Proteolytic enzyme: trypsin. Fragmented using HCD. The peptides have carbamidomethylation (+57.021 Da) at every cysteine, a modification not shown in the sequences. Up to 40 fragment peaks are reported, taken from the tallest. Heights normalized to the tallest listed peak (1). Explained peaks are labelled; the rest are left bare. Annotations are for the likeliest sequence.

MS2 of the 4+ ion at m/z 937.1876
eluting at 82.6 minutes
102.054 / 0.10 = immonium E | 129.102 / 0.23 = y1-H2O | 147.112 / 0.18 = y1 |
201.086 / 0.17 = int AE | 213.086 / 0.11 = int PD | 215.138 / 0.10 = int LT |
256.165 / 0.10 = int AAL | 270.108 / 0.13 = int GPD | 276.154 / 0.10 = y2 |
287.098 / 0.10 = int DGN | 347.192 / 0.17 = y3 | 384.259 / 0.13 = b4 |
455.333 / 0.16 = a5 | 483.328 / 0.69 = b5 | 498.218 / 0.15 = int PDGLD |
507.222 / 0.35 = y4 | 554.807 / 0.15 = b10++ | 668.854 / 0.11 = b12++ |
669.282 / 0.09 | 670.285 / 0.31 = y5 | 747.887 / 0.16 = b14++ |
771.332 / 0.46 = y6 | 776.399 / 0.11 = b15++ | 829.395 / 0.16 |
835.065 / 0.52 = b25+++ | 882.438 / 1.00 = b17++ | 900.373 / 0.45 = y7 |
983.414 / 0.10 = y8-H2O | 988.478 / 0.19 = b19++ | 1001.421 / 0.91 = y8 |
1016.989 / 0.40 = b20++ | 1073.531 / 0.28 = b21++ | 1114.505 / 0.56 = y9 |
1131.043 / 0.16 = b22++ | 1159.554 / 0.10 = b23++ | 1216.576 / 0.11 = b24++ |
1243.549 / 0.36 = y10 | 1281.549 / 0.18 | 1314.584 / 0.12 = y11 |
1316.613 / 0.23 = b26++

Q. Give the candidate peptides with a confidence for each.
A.
1. KAALVPNEERPMGTGPDPDGLDGNAELTETYCAEK [99%]

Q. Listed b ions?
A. b4, b5, b10, b12, b14, b15, b17, b19, b20, b21, b22, b23, b24, b25 and b26.

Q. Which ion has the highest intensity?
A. At m/z 882.438 the ion is b17++, which denotes the first 17 residues (KAALVPNEERPMGTGPD), charge 2+.

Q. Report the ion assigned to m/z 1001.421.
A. The ion observed at m/z 1001.421 is y8. It represents the last 8 residues (TETYCAEK), charge 1+.